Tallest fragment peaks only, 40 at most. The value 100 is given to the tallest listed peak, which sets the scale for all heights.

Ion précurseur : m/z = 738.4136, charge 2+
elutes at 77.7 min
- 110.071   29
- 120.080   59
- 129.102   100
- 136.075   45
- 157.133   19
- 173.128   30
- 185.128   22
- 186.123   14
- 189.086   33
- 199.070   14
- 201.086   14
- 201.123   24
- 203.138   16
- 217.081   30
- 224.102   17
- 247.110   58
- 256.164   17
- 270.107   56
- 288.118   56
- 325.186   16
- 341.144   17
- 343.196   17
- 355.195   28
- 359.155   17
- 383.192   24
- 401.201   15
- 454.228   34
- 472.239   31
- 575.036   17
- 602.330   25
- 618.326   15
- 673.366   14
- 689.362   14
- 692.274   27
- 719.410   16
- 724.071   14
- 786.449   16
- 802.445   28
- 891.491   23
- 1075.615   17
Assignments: {"y2-H2O": 185.13, "a2": 189.09, "b2-H2O": 199.07, "y2": 203.14, "b2": 217.08, "internal AIA": 256.16, "b3-H2O": 270.11, "b3": 288.12, "internal SAIA": 343.20, "b4-H2O": 383.19, "b4": 401.20, "b5-H2O": 454.23, "b5": 472.24, "y7": 719.41, "y8-H2O": 802.45, "y9": 891.49, "y11": 1075.62}
Rank 1: ESAIAIATGKMLSLA
Probability correct: 0.99
Alternative assignments: none close
Calculated monoisotopic mass: 1474.8065 Da; Mass error: +4.2 ppm; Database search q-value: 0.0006; Protein's organism: Homo sapiens; Precursor neutral mass: 1474.813 Da

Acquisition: This sample is of Homo sapiens origin. Digestion enzyme: none used. MS2 spectra: HCD, acquired on LTQ Orbitrap.